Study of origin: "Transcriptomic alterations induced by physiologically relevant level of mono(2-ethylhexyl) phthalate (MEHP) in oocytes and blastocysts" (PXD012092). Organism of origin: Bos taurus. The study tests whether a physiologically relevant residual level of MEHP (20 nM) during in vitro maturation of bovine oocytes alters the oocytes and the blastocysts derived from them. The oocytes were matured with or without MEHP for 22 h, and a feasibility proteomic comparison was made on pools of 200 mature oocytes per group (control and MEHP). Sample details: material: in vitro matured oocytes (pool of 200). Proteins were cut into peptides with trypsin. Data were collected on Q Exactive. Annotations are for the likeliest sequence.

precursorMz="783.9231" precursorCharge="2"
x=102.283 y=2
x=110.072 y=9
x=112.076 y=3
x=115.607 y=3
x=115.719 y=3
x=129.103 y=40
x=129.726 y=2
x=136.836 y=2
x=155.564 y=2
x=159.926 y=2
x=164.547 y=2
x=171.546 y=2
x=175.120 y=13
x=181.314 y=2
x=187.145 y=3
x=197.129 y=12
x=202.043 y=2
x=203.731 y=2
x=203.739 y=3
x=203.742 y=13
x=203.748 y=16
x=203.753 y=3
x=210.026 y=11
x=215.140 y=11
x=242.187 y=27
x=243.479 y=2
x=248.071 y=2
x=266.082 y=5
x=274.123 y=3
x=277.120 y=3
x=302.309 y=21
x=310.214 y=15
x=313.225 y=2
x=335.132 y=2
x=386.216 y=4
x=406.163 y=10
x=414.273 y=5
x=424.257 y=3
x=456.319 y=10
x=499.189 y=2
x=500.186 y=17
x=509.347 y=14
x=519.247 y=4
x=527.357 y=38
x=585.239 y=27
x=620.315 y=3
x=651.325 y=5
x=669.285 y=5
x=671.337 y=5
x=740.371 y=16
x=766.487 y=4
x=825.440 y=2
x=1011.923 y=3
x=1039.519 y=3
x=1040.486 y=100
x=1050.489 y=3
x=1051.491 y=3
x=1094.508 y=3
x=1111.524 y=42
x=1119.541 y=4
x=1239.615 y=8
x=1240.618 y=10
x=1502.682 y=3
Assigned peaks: 175.120 y1 +R, 651.325 y5, 1040.486 y8 +PYE, 1111.524 y9 +A, 1239.615 y10 +K, 620.315 y10²⁺, 215.140 b2 +LT, 456.319 b4 +LK, 527.357 b5 +A, 197.129 b2-H2O, 310.214 b3-H2O, 509.347 b5-H2O, 187.145 a2, 242.187 internal LK, 248.071 internal SC[Carbamidomethyl], 313.225 internal LKA, 414.273 internal TLKA, 1240.618 y10 isotope
Peptide candidates:
1) LTLKAPYESC[Carbamidomethyl]TKR, 99%
Calculated monoisotopic mass: 1565.8236 Da
Explained intensity: 53%
Cleavages seen: 6 of 12
From protein: Zona pellucida sperm-binding protein 2 (ZP2, Q9BH10)
Taxon: Bos taurus
Measured neutral mass: 1565.832 Da
Residues whose order the peaks leave open: L1-T2, P6-E8, S9-K12